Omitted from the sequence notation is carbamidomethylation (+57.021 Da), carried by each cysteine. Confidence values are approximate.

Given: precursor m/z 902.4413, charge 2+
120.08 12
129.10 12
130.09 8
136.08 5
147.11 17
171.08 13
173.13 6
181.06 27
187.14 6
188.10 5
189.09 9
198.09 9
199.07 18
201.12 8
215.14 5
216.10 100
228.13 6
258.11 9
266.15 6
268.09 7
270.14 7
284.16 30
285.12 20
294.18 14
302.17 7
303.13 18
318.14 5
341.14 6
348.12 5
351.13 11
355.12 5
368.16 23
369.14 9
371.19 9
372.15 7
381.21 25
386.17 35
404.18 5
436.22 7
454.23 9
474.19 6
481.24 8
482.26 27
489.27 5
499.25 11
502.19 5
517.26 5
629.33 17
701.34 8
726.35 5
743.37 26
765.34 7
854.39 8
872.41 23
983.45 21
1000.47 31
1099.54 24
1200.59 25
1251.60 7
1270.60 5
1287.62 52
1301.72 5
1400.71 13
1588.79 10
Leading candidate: SQSTLSTVQENFTSFK (firm)
PTMs: none
Formula: C78H122N20O29
Calculated mass: 1802.8687 Da
Precursor mass error: -0.3 ppm
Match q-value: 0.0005
Ions assigned: 120.08 (imm(F)); 129.10 (y1-H2O); 130.09 (y1-NH3); 147.11 (y1); 171.08 (ST-H2O internal); 173.13 (LS-CO internal); 187.14 (TL-CO internal); 188.10 (a2); 189.09 (ST internal); 198.09 (b2-H2O); 199.07 (b2-NH3); 201.12 (LS internal); 215.14 (TL internal); 216.10 (b2); 228.13 (VQ internal); 258.11 (QE internal); 284.16 (STL-H2O internal); 285.12 (b3-H2O); 294.18 (y2); 302.17 (STL internal); 303.13 (b3); 372.15 (QEN internal); 381.21 (y3); 386.17 (b4-H2O); 404.18 (b4); 482.26 (y4); 489.27 (a5); 499.25 (b5-H2O); 517.26 (b5); 629.33 (y5); 726.35 (y6-NH3); 743.37 (y6); 872.41 (y7); 983.45 (y8-NH3); 1000.47 (y8); 1099.54 (y9); 1200.59 (y10); 1270.60 (y11-NH3); 1287.62 (y11); 1400.71 (y12); 1588.79 (y14)

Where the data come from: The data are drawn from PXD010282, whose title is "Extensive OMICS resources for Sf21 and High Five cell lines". The study covers Spodoptera frugiperda and Trichoplusia ni. Conditions of this sample: strain: Sf21; material: cells; extract: tryptic peptides, high pH reversed-phase prefractionated; method: MaxQuant Andromeda peak list, HCD FTMS. The protein sample was treated with trypsin for digestion. Multiply charged fragments may be listed at their singly charged m/z, since the data were charge-deconvoluted.